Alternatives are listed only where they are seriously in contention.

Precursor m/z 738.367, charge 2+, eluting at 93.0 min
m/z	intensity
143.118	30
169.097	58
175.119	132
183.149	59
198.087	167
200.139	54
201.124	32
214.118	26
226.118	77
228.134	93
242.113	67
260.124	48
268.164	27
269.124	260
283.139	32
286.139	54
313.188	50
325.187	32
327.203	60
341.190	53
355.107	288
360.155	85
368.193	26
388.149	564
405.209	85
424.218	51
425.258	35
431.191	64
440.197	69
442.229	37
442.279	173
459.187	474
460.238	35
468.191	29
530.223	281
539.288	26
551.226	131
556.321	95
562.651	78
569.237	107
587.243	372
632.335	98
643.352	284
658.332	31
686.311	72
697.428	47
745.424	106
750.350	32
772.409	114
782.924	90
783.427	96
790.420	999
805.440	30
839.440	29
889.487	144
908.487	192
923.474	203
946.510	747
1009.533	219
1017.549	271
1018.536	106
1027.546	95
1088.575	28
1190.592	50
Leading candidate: [Gln->pyro-Glu]-QEFAAGVFSNPAVR
Certainty: confident, 99%
Mods: cyclisation to pyroglutamate on the N-terminus
Theoretical neutral mass: 1474.7205 Da
Intensity explained: 61%
Bond coverage: 9 of 13
Protein's organism: Homo sapiens
Order not fixed by the main ion series: Q1-F3, P11-V13
Identified fragments: internal PA = 169.097, y1 = 175.119, internal AGV = 228.134, internal PAV = 268.164, internal NPA = 283.139, a3 = 360.155, b3 = 388.149, a4 = 431.191, y4 = 442.279, b4 = 459.187, b5 = 530.223, y5-17 = 539.288, y5 = 556.321, b6-18 = 569.237, b6 = 587.243, y6 = 643.352, b7 = 686.311, y7-18 = 772.409, y7 = 790.420, y8 = 889.487, y9 = 946.510, y10 = 1017.549, y11 = 1088.575

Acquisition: This one is from Homo sapiens. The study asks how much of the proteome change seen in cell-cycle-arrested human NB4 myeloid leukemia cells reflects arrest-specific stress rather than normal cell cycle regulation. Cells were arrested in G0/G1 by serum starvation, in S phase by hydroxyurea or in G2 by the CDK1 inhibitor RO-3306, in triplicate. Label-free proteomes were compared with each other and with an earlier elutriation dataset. Conditions of this sample: strain: NB4; material: cells; medium: RPMI-1640; method: label-free nanoLC-MS/MS, Q Exactive, Top10 HCD. Fragmentation = HCD.